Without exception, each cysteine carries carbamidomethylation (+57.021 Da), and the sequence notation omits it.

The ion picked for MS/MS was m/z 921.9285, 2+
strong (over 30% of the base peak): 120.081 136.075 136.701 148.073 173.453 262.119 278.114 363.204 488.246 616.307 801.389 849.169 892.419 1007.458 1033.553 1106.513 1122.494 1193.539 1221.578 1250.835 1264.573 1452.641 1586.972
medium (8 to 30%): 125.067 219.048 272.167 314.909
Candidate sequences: {"YGGISTASVDFEQPTRD": 0.99}
PTMs: none
Chemical formula: C79H119N21O30
Calculated mass: 1841.8432 Da
Matched intensity: 49%
Bond coverage: 9 of 16
Organism: Homo sapiens
Neutral mass: 1841.842 Da
Order not fixed by the main ion series: Y1-G3, I4-T6, F11-E12, T15-D17
Identified fragments:
1193.539,y10
892.419,y7
488.246,y4
278.114,b3
1452.641,b14
120.081,imm(F)
1106.513,y9
1007.458,y8
1264.573,y11
616.307,y5
136.075,imm(Y)

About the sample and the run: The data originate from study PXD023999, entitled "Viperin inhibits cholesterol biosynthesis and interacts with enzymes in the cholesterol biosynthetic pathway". In terms of species, the sample is from Homo sapiens. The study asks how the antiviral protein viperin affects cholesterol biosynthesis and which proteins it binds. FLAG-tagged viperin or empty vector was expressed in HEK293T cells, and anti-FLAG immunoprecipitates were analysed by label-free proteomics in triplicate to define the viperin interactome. The sample: strain: HEK293T; material: cells; genotype: 3x-FLAG-viperin overexpression; treatment: anti-FLAG pull-down; extract: anti-FLAG immunoprecipitation. Enzyme: trypsin. The instrument in this experiment was Orbitrap Fusion; ions were fragmented by HCD.